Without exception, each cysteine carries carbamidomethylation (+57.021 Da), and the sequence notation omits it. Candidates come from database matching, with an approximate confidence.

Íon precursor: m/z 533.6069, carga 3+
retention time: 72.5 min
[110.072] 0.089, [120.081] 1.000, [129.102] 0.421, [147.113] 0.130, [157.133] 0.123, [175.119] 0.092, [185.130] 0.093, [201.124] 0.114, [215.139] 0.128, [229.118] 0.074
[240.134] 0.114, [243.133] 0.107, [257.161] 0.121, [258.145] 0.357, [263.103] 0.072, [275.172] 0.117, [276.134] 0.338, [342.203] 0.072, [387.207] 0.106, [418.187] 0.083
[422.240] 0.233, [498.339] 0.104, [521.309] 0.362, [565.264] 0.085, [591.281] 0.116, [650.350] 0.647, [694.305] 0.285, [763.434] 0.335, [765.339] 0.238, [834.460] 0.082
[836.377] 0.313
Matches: {"SSKDFEAAIEVFQK": 0.99}
Molecular formula: C72H111N17O24; Calculated monoisotopic mass: 1597.7988 Da; Error: +0.1 ppm; Explained intensity: 89%; Backbone bonds with an ion: 10 of 13; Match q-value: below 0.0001; Protein match: STI1 domain-containing protein (LOC101245387, A0A3Q7HV43); Position in protein: 342-355; Taxon: Solanum lycopersicum; Order not shown by the fragments: S1-D4
Ion assignments:
120.081  immonium F
129.102  y1-H2O+
147.113  y1+
157.133  AI-CO internal
185.130  AI internal
201.124  EV-CO internal
215.139  IE-CO internal
229.118  EV internal
243.133  IE internal
257.161  y2-H2O+
258.145  y2-NH3+
263.103  DF internal
275.172  y2+
276.134  FQ internal
342.203  IEV internal
418.187  b4+
422.240  y3+
521.309  y4+
565.264  b5+
650.350  y5+
694.305  b6+
763.434  y6+
765.339  b7+
836.377  b8+

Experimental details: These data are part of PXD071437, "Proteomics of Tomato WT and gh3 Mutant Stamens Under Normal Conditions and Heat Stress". The sample was prepared from Solanum lycopersicum. Sample details: strain: Micro-Tom; material: stamens from 10 mm floral buds. Protease: trypsin. Measurements were performed with Q Exactive as the instrument.